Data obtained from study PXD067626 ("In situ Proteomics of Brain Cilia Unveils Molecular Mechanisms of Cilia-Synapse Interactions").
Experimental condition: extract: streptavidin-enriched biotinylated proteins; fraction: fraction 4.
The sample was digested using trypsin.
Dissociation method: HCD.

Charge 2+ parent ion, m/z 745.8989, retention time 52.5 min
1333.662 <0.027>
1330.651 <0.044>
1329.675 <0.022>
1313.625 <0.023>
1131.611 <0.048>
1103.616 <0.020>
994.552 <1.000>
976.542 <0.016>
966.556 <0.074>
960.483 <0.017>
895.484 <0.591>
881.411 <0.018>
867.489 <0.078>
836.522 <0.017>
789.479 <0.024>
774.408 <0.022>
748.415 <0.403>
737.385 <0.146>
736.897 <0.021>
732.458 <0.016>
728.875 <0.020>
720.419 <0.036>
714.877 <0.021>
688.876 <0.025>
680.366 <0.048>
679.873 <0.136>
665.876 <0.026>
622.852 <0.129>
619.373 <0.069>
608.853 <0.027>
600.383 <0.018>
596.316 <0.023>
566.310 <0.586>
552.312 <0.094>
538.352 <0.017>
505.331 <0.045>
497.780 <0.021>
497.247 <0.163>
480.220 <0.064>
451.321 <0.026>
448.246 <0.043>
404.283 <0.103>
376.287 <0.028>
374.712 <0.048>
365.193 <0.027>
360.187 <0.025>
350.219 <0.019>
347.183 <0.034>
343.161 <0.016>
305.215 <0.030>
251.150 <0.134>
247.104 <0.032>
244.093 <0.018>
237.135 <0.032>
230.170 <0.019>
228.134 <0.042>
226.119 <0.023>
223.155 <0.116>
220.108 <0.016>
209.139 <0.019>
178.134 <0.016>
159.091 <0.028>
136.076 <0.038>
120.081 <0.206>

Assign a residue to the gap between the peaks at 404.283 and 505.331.
Peak-to-peak difference 101.048; matches threonine (T), residue mass 101.048.

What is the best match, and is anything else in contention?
{"[TMTpro]-VTNEFVHINN": "99%"}

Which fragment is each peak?
immonium F (120.081), int. VH-CO (209.139), int. HI-CO (223.155), int. IN (228.134), int. VH (237.135), int. NE (244.093), y2 (247.104), int. HI (251.150), cleaved tag (305.215), y3-NH3 (343.161), int. VHI (350.219), y3 (360.187), int. HIN (365.193), a1 (376.287), b1 (404.283), y4-NH3 (480.220), y4 (497.247), b2 (505.331), b7++ (566.310), y5 (596.316), b3 (619.373), b8++ (622.852), b9++ (679.873), a4 (720.419), p-H2O++ (736.897), p-NH3++ (737.385), b4 (748.415), a5 (867.489), b5 (895.484), a6 (966.556), b6-H2O (976.542), b6 (994.552), a7 (1103.616), b7 (1131.611)

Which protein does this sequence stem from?
Serine/threonine-protein phosphatase 6 catalytic subunit (Ppp6c, Q9CQR6), residues 220 to 229.

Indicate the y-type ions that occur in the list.
y2, y3, y4 and y5.

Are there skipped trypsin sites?
Zero missed sites.